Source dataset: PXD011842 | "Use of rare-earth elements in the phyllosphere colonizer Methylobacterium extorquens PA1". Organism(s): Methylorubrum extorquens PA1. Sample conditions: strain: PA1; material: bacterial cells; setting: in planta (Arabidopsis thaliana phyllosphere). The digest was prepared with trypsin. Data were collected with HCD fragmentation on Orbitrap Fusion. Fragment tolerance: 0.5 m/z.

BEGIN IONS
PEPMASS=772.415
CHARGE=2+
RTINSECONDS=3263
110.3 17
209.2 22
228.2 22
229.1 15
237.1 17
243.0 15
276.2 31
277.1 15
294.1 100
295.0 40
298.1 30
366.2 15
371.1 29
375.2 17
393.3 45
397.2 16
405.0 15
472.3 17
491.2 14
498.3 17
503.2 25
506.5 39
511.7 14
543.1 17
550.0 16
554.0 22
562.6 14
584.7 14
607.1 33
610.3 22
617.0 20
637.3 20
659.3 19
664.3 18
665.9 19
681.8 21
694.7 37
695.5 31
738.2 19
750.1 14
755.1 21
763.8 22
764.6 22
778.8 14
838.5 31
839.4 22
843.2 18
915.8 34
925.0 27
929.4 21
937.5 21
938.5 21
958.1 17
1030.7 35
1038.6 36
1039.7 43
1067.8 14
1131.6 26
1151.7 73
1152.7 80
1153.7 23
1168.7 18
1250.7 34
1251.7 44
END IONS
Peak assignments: 838.5 y7; 937.5 y8 +V; 1038.6 y9 +T; 1151.7 y10 +I; 1250.7 y11 +V; 694.7 y12++ +H; 294.1 b3 +GVH; 393.3 b4 +V; 506.5 b5 +I; 550.0 b10++; 276.2 b3-H2O; 375.2 b4-H2O
Possible peptides:
* GVHVITVNDYLASR | confident
Mods: none
Share of listed intensity explained: 29%
Bond coverage: 7 of 13
Protein's organism: Methylorubrum extorquens
Stretches of unproven order: G1-V2, N8-Y10, L11-R14